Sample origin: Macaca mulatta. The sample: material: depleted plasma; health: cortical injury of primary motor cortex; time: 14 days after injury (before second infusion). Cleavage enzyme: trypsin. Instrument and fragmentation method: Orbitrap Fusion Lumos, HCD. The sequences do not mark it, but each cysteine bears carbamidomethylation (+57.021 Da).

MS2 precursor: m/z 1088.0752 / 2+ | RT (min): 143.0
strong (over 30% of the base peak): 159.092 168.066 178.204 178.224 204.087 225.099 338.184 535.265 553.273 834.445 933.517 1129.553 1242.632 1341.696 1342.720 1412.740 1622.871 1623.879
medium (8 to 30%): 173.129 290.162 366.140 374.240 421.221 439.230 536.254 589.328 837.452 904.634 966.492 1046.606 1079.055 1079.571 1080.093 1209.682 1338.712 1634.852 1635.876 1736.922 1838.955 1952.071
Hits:
1) HSITNPLAVLYEFTSQNIK: 0.99
Explained intensity: 67%; Bonds covered: 12 of 18; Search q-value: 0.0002; Residues the ladder does not order: H1-S2, P6-L7, F13-T14, S15-Q16, N17-K19
Fragment annotation: 374.240: y3 | 589.328: y5 | 837.452: y7 | 966.492: y8 | 1129.553: y9 | 1242.632: y10 | 1341.696: y11 | 1412.740: y12 | 1622.871: y14 | 1736.922: y15 | 225.099: b2 | 338.184: b3 | 439.230: b4 | 553.273: b5 | 834.445: b8 | 933.517: b9 | 1046.606: b10 | 1209.682: b11 | 1338.712: b12 | 421.221: b4-H2O | 535.265: b5-H2O | 536.254: b5-NH3 | 1079.055: precursor-H2O++ | 1079.571: precursor-NH3++ | 1623.879: y14 isotope